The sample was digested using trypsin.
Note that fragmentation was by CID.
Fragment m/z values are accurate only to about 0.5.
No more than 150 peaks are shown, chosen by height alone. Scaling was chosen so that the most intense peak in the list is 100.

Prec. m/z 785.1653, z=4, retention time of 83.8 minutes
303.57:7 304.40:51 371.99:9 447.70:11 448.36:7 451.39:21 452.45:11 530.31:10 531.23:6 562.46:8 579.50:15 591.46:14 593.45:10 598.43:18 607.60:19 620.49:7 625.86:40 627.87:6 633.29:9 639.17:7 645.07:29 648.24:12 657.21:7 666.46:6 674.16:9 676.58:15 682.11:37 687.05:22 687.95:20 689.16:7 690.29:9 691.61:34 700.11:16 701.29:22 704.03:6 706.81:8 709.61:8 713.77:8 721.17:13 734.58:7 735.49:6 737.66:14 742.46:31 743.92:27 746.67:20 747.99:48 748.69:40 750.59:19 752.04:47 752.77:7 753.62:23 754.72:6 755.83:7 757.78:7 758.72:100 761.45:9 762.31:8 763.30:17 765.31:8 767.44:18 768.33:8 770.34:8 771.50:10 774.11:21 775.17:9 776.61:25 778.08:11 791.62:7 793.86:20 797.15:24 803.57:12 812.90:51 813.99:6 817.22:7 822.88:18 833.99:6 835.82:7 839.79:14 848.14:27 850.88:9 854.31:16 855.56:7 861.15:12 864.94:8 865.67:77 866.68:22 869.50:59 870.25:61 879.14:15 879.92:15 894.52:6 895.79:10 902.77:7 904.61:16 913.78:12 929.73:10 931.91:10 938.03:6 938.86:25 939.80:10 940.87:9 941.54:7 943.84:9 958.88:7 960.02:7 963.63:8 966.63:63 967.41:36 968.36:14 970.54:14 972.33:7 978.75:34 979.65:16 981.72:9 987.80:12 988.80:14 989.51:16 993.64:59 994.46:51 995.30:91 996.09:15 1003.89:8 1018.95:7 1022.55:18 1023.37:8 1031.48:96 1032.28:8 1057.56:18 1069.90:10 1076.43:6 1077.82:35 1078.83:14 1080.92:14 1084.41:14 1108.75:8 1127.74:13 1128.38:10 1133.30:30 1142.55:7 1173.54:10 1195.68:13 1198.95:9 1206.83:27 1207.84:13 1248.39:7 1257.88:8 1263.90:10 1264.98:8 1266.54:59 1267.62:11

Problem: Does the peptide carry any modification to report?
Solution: Yes: a TMTpro tag on the N-terminus and a TMTpro tag on K22.

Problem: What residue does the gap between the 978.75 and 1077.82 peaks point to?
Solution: It works out to 99.07, which fits valine (V) (residue mass 99.07).

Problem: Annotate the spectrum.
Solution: 304.40 -> y2++ +K[TMTpro]R; 793.86 -> y4 +AD; 1108.75 -> y7 +TLT; 691.61 -> y10++ +SVS; 747.99 -> y11++ +L; 812.90 -> y12++ +E; 869.50 -> y13++ +N; 966.63 -> y15++ +GH; 1031.48 -> y16++ +E; 1080.92 -> y17++ +V; 750.59 -> b4; 865.67 -> b5 +D; 978.75 -> b6 +L; 1077.82 -> b7 +V; 1206.83 -> b8 +E; 1263.90 -> b9 +G; 701.29 -> b10++ +H; 822.88 -> b12++ +NE; 879.14 -> b13++ +L; 972.33 -> b15++ +SV; 1173.54 -> b19++; 1266.54 -> b21++ +AD; 607.60 -> y2 or a3; 866.68 -> b5 iso1; 979.65 -> b6 iso1; 1078.83 -> b7 iso1; 1207.84 -> b8 iso1; 1264.98 -> b9 iso1

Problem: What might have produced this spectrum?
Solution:
1) [TMTpro]-GSWDDLVEGHNELSVSTLTADK[TMTpro]R: secure, 99%